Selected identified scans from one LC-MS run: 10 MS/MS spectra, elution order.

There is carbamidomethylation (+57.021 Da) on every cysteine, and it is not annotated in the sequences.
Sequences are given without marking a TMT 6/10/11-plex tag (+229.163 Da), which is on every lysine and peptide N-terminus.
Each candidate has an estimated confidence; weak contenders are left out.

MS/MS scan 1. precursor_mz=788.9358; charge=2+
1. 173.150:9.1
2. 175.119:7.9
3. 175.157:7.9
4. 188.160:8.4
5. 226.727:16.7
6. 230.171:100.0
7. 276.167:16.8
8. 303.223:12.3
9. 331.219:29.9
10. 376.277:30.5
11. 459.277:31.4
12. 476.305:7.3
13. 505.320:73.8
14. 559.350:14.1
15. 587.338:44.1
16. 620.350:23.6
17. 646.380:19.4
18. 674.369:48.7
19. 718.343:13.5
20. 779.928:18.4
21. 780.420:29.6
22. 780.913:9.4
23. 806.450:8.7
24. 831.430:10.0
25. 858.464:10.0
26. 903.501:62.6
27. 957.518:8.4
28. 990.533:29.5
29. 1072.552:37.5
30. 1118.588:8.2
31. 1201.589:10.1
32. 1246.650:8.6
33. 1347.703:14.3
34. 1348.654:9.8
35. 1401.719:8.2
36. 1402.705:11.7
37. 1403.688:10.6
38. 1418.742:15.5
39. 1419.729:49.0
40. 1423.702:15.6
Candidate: TQQSPSVDEK (0.90)
Modifications: only the fixed ones
Molecular formula: C61[13C]8H115N15[15N]2O24
Monoisotopic mass: 1575.8510 Da
Matched intensity: 72%
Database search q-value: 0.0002
Protein: WD-40 repeat-containing protein MSI4 (MSI4, O22607)
Peaks accounted for:
230.171,whole tag
303.223,a1
331.219,b1
376.277,y1
459.277,b2
505.320,y2
587.338,b3
620.350,y3
646.380,a4
674.369,b4
779.928,p-H2O++
780.420,p-NH3++
780.913,p-NH3++ 13C
806.450,y5
903.501,y6
957.518,b7
990.533,y7
1072.552,b8
1118.588,y8
1201.589,b9
1246.650,y9

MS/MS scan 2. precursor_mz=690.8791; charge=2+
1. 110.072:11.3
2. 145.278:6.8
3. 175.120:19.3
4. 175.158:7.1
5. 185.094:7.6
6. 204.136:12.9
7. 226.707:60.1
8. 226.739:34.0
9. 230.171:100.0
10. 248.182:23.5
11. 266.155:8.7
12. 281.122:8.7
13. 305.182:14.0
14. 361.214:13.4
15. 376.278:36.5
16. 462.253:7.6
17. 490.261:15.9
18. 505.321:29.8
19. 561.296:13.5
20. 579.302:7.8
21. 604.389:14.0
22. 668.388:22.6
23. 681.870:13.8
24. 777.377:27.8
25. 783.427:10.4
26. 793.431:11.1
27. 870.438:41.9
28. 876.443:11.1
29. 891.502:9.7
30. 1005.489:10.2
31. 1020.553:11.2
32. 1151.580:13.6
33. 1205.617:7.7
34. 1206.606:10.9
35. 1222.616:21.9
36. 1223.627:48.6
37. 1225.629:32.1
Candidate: MEASEVEK (0.99)
Modifications: only the fixed ones
Molecular formula: C53[13C]8H103N11[15N]2O20S
Monoisotopic mass: 1379.7372 Da
Matched intensity: 42%
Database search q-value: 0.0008
Peaks accounted for:
230.171,whole tag
361.214,b1
376.278,y1
462.253,a2
490.261,b2
505.321,y2
561.296,b3
604.389,y3
681.870,p-H2O++
777.377,b5
876.443,b6
891.502,y6
1005.489,b7
1020.553,y7

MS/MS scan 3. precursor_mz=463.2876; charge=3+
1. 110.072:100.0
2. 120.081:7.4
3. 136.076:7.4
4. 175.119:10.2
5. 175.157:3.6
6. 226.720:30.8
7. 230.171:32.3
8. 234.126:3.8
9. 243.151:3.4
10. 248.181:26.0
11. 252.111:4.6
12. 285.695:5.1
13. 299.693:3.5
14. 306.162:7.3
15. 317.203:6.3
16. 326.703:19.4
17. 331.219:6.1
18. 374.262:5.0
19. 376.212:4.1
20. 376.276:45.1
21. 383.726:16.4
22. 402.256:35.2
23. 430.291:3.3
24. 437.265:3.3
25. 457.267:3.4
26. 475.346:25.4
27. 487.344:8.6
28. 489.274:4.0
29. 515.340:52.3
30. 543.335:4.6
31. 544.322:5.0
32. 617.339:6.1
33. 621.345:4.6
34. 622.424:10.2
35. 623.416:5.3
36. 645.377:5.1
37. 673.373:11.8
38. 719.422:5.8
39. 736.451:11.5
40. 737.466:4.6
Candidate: TAIHNFVK (0.90)
Modifications: only the fixed ones
Molecular formula: C59[13C]8H108N14[15N]2O15
Monoisotopic mass: 1386.8389 Da
Matched intensity: 68%
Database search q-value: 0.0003
Peaks accounted for:
110.072,imm H
120.081,imm F
230.171,whole tag
252.111,HN internal
326.703,b4++
331.219,b1
374.262,a2
376.276,y1
383.726,b5++
402.256,b2
437.265,y5++
475.346,y2
487.344,a3
515.340,b3
736.451,y4
737.466,y4 13C

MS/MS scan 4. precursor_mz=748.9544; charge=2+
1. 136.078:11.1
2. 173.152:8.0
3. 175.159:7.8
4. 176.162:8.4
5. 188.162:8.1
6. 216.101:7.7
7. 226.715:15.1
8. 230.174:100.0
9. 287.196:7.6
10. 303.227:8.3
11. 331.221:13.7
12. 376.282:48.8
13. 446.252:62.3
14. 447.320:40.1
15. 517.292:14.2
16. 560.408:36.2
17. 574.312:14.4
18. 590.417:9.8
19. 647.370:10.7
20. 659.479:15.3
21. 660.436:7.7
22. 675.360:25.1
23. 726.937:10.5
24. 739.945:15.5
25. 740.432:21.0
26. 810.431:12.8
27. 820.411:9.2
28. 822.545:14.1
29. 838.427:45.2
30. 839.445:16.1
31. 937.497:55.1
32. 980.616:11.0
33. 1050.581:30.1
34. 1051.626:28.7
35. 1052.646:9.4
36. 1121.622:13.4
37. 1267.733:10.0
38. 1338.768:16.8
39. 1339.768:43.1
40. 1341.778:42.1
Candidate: TDAGTYVIAK (0.99)
Modifications: only the fixed ones
Molecular formula: C62[13C]8H115N13[15N]2O20
Monoisotopic mass: 1495.8652 Da
Matched intensity: 71%
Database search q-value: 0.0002
Peaks accounted for:
136.078,imm Y
230.174,whole tag
303.227,a1
331.221,b1
376.282,y1
446.252,b2
447.320,y2
517.292,b3
560.408,y3
574.312,b4
647.370,a5
659.479,y4
675.360,b5
739.945,p-H2O++
740.432,p-NH3++
810.431,a6
820.411,b6-H2O
822.545,y5
838.427,b6
937.497,b7
980.616,y7
1050.581,b8
1121.622,b9

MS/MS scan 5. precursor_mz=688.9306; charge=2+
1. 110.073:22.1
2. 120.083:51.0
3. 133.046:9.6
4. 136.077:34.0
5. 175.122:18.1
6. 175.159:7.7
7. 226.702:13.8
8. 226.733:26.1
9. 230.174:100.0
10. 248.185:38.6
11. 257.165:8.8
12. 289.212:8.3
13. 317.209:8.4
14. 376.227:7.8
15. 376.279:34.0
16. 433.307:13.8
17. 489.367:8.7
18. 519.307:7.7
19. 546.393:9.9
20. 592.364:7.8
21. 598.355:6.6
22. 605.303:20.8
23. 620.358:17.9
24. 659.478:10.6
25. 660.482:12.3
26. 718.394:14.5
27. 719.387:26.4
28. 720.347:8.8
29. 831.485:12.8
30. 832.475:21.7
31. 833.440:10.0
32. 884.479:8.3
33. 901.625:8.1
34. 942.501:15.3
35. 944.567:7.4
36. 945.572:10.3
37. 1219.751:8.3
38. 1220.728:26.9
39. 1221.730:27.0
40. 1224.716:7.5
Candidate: SCGAILLGK (0.99)
Modifications: only the fixed ones
Molecular formula: C55[13C]8H111N13[15N]2O16S
Monoisotopic mass: 1375.8263 Da
Matched intensity: 35%
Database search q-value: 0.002
Peaks accounted for:
133.046,imm C(cam)
230.174,whole tag
289.212,a1
317.209,b1
376.279,y1
433.307,y2
546.393,y3
605.303,b4
659.478,y4
718.394,b5
831.485,b6
944.567,b7

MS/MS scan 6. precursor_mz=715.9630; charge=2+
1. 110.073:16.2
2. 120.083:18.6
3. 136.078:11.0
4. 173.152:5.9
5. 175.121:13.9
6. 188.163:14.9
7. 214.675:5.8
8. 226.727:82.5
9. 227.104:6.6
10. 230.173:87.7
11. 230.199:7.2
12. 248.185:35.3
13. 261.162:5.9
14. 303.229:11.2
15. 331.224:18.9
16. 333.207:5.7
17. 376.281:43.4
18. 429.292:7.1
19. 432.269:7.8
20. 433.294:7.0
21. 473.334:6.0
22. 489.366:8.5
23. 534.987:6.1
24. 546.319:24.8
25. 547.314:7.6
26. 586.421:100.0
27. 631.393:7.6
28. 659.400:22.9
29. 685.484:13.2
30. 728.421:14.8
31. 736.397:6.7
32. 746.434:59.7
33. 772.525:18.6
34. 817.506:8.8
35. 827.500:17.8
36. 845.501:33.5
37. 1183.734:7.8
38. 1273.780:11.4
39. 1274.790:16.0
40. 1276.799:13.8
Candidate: TTNLSVPLK (0.99)
Modifications: only the fixed ones
Molecular formula: C59[13C]8H117N13[15N]2O18
Monoisotopic mass: 1429.8910 Da
Matched intensity: 61%
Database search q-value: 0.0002
Peaks accounted for:
230.173,whole tag
303.229,a1
331.224,b1
376.281,y1
432.269,b2
489.366,y2
546.319,b3
547.314,b3 13C
586.421,y3
659.400,b4
685.484,y4
728.421,b5-H2O
746.434,b5
772.525,y5
817.506,a6
827.500,b6-H2O
845.501,b6

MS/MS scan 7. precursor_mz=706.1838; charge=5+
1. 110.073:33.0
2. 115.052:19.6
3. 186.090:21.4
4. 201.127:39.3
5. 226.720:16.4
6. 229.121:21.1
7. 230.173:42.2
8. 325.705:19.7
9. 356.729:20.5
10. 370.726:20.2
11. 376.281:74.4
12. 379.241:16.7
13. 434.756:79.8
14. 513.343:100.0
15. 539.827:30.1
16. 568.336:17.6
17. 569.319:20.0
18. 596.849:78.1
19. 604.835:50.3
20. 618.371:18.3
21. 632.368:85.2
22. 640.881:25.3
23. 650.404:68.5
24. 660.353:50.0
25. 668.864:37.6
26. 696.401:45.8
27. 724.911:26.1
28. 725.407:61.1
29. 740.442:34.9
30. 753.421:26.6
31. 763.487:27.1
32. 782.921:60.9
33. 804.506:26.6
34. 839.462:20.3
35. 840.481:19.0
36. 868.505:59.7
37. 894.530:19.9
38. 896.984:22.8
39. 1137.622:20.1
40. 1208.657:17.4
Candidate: IM[+15.9949]IHQPLGGAQGGQTDIDIQANEMLHHK (0.99)
Modifications: oxidation on M2
Molecular formula: C146[13C]8H250N42[15N]2O46S2
Monoisotopic mass: 3525.8226 Da
Matched intensity: 92%
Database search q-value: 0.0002
Peaks accounted for:
110.073,imm H
115.052,GG internal
186.090,QG internal
201.127,DI-CO internal
229.121,DI internal
230.173,whole tag
325.705,y3++
370.726,b4++
376.281,y1
434.756,b5++
513.343,y2
539.827,b7++
568.336,b8++
569.319,y7++
596.849,b9++
604.835,y8++
632.368,b10++
650.404,y3
660.353,y9-NH3++
668.864,y9++
696.401,b11++
724.911,b12++
725.407,y10++
740.442,b4
753.421,b13++
763.487,y4
782.921,y11++
804.506,b5-CH4SO
839.462,y12++
868.505,b5
894.530,y5
896.984,y13++
1137.622,y7
1208.657,y8

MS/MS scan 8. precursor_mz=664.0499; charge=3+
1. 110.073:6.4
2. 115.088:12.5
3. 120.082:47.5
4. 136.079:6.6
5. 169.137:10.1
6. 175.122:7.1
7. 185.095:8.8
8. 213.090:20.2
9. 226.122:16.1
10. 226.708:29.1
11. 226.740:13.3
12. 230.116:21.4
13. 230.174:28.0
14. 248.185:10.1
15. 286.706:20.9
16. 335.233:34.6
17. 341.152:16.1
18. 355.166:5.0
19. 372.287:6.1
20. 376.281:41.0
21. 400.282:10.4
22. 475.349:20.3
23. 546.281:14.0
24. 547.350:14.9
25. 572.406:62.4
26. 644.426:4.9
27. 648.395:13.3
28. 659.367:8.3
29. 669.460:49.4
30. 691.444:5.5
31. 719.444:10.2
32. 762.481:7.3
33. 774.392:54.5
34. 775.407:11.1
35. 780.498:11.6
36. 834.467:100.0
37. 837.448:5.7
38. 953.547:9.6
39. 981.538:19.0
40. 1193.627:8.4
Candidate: GIFTADFPDQPPVK (0.99)
Modifications: only the fixed ones
Molecular formula: C88[13C]8H146N18[15N]2O25
Monoisotopic mass: 1989.0977 Da
Matched intensity: 72%
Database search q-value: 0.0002
Peaks accounted for:
120.082,imm F
185.095,PD-CO internal
213.090,PD internal
226.122,QP internal
230.174,whole tag
286.706,y3++
335.233,y4++
341.152,PDQ internal
372.287,a2
376.281,y1
400.282,b2
475.349,y2
547.350,b3
572.406,y3
648.395,b4
669.460,y4
691.444,a5
719.444,b5
780.498,y5-NH3
834.467,b6
953.547,a7
981.538,b7
1193.627,b9

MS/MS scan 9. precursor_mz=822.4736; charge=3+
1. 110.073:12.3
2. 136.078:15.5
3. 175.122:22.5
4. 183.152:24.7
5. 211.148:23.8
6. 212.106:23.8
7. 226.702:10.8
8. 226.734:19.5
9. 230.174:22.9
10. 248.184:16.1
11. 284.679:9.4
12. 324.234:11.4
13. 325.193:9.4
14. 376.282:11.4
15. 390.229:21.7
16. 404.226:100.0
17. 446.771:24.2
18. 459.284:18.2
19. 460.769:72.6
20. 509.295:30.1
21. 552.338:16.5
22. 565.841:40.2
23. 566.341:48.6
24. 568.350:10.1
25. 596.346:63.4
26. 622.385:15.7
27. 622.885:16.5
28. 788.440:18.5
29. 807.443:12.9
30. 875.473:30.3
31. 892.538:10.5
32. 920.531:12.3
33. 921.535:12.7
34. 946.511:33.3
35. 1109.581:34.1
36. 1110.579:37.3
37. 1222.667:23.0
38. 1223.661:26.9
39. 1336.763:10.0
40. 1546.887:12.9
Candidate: QTHPNLPLILYASGSGGLLER (0.99)
Modifications: only the fixed ones
Molecular formula: C108[13C]4H182N29[15N]O32
Monoisotopic mass: 2464.3641 Da
Matched intensity: 85%
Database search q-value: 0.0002
Peaks accounted for:
110.073,imm H
136.078,imm Y
175.122,y1
183.152,LP-CO internal
211.148,LP internal
212.106,PN internal
230.174,whole tag
324.234,LPL internal
325.193,PNL internal
404.226,b5++
459.284,b2
460.769,b6++
509.295,b7++
565.841,b8++
566.341,b8++ 13C
568.350,a3
596.346,b3
622.385,b9++
622.885,b9++ 13C
788.440,y8
807.443,b5
875.473,y9
892.538,a6
920.531,b6
921.535,b6 13C
946.511,y10
1109.581,y11
1110.579,y11 13C
1222.667,y12
1223.661,y12 13C

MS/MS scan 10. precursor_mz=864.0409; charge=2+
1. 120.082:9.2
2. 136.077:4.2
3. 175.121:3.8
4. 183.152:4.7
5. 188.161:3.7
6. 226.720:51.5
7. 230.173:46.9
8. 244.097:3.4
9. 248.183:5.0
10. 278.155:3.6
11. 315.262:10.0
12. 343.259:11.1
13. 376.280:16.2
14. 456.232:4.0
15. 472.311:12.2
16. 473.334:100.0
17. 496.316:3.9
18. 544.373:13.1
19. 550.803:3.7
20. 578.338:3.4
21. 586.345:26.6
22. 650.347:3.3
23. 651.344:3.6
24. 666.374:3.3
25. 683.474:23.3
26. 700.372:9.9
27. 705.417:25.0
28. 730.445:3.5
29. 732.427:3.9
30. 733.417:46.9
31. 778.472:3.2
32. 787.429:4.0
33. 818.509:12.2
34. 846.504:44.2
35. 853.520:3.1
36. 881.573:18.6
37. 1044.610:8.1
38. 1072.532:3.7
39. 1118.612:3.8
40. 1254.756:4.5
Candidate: IENFIPTPIPK (0.99)
Modifications: only the fixed ones
Molecular formula: C77[13C]8H137N15[15N]2O20
Monoisotopic mass: 1726.0435 Da
Matched intensity: 74%
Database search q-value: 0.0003
Peaks accounted for:
120.082,imm F
230.173,whole tag
244.097,EN internal
315.262,a1
343.259,b1
376.280,y1
472.311,b2
473.334,y2
586.345,b3
683.474,y4
705.417,a4
733.417,b4
818.509,a5
846.504,b5
881.573,y6
1044.610,b7
1254.756,b9

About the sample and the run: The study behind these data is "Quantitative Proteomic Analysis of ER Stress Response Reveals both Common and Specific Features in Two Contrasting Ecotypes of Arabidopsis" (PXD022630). The sample originates from Arabidopsis thaliana. Digest: trypsin. Spectra from Q Exactive, fragmentation method HCD.